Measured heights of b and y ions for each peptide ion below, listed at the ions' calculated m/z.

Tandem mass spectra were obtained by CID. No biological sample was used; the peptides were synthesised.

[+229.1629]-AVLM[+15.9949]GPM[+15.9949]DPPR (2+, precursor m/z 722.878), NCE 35
301.207	2	b1
369.224	100	y3
400.276	4	b2
513.360	3	b3
660.395	4	b4
785.361	2	y7
932.396	1	y8
1045.480	2	y9
1076.532	92	b8

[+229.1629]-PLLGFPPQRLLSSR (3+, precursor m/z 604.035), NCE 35
175.119	7	y1
231.637	2	y4++
262.151	2	y2
349.183	5	y3
366.230	5	y6++
430.259	2	y7++
440.307	32	b2
462.267	16	y4
478.785	2	y8++
527.312	50	y9++
553.391	39	b3
575.351	36	y5
610.413	50	b4
618.377	9	b9++
629.357	57	y11++
674.919	7	b10++
685.899	32	y12++
731.452	23	y6
742.441	23	y13++
757.481	100	b5
774.977	11	b12++
818.493	52	b13++
956.564	2	y8
1053.616	5	y9

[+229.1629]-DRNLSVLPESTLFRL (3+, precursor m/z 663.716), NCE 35
251.153	3	b2++
288.203	5	y2
345.197	6	b1
364.716	3	b4++
408.232	12	b5++
435.271	6	y3
457.766	55	b6++
481.769	24	y8++
501.298	5	b2
514.309	85	b7++
538.311	2	y9++
548.355	6	y4
562.835	9	b8++
615.341	3	b3
627.356	27	b9++
631.361	2	y11++
649.403	12	y5
721.396	14	b11++
736.435	33	y6
744.925	2	y13++
777.938	14	b12++
815.457	6	b5
822.975	3	y14++
865.478	14	y7
914.526	17	b6
962.531	100	y8
1027.610	32	b7
1075.615	9	y9

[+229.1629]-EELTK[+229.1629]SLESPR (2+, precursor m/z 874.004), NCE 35
272.172	5	y2
359.213	54	b1
488.255	33	b2
523.314	1	y7++
530.326	4	b5++
573.842	11	b6++
601.339	20	b3
630.380	39	y9++
688.362	22	y6
694.901	91	y10++
702.387	9	b4
738.422	30	b9++
786.948	19	b10++
1045.620	13	y7
1059.645	13	b5
1146.668	29	y8
1259.761	37	b7
1388.795	100	y10
1475.836	17	b9
1572.889	17	b10

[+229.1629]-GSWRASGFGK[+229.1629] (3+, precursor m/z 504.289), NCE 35
188.642	3	y1++
287.192	4	b1
290.686	7	y3++
358.706	45	b4++
362.713	1	y5++
374.224	11	b2
376.276	16	y1
394.224	6	b5++
433.297	100	y2
437.740	8	b6++
466.251	9	b7++
476.282	4	y7++
539.785	4	b8++
560.303	23	b3
568.296	9	b9++
569.322	8	y8++
580.366	29	y3
612.838	11	y9++
637.387	38	y4
716.404	1	b4
724.419	25	y5
795.456	28	y6

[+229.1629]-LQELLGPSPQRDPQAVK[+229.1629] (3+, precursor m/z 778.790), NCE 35
337.724	1	y4++
343.254	15	b1
376.276	35	y1
386.250	3	y5++
443.763	3	y6++
471.313	19	b2
475.344	16	y2
521.814	2	y7++
546.381	23	y3
600.355	43	b3
634.370	14	y9++
674.440	4	y4
677.886	4	y10++
713.440	42	b4
724.925	24	b11++
726.412	42	y11++
754.923	57	y12++
771.493	100	y5
782.438	11	b12++
811.465	13	y13++
826.524	46	b5
830.965	2	b13++
868.007	30	y14++
883.545	29	b6
886.520	12	y6
894.994	13	b14++
930.512	20	b15++
932.528	18	y15++
980.598	30	b7
996.557	41	y16++
1067.630	19	b8
1267.732	1	y9
1292.741	2	b10
1354.764	1	y10
1508.838	2	y12
1563.869	7	b12

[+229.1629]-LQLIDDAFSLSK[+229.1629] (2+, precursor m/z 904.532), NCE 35
343.254	16	b1
376.276	13	y1
463.308	25	y2
471.313	40	b2
556.295	10	y8++
576.392	11	y3
584.397	42	b3
663.424	30	y4
669.379	4	y10++
697.481	32	b4
810.492	23	y5
812.508	87	b5
881.529	100	y6
927.535	92	b6
996.556	69	y7
998.572	21	b7
1111.583	50	y8
1145.640	18	b8
1224.667	36	y9
1232.672	12	b9
1337.751	24	y10
1345.756	8	b10
1432.788	9	b11
1465.810	18	y11

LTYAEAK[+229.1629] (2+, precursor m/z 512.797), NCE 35
215.139	6	b2
376.276	66	y1
378.202	8	b3
405.732	76	y5++
447.313	100	y2
449.239	36	b4
456.255	3	y6++
576.355	71	y3
578.282	39	b5
647.393	32	y4
649.319	30	b6
810.456	22	y5

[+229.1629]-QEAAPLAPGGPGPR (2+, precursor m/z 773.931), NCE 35
358.229	13	b1
426.246	2	y4
459.761	7	y10++
483.267	1	y5
487.271	29	b2
540.289	1	y6
558.308	41	b3
629.346	66	b4
637.342	30	y7
708.379	9	y8
726.398	2	b5
821.463	4	y9
839.482	17	b6
910.520	34	b7
918.516	100	y10
989.553	28	y11
1060.590	34	y12
1064.594	2	b9
1121.615	5	b10
1189.632	22	y13
1275.689	1	b12
1372.742	2	b13

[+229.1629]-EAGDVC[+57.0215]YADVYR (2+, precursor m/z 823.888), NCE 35
338.182	3	y2
359.213	17	b1
430.250	10	b2
437.251	71	y3
473.708	7	y7++
487.271	6	b3
552.278	5	y4
602.298	100	b4
623.315	4	y5
701.367	18	b5
786.378	9	y6
861.397	21	b6
946.409	14	y7
1024.461	9	b7
1045.477	91	y8
1095.498	11	b8
1160.504	6	y9
1210.525	84	b9
1217.526	17	y10
1288.563	29	y11
1309.593	15	b10
1472.656	11	b11

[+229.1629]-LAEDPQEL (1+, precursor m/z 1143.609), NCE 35
343.254	2	b1
414.291	4	b2
486.256	1	y4
543.334	9	b3
658.361	100	b4
801.362	1	y7
883.472	5	b6
1012.515	19	b7

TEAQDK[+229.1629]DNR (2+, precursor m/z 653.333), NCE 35
231.098	4	b2
289.162	79	y2
302.135	1	b3
381.227	58	y4++
404.189	3	y3
430.193	2	b4
438.740	7	y5++
451.743	1	b6++
502.770	3	y6++
509.256	2	b7++
538.288	65	y7++
545.220	3	b5
602.810	2	y8++
761.447	7	y4
876.474	2	y5
902.478	5	b6
1017.505	100	b7
1075.569	2	y7
1131.548	5	b8